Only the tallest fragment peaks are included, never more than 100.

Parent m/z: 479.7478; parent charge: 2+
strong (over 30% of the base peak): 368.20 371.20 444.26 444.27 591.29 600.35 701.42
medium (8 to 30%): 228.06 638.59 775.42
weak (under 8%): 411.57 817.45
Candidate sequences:
1. NPREWTR 55%
Observed mass: 957.481 Da
Peak assignments:
| m/z | ion |
|---|---|
| 591.29 | y(4) |
| 368.20 | b(3) |

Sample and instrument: Organism of origin: Escherichia coli. Protease used: trypsin. Instrument for these spectra: timsTOF Pro 2.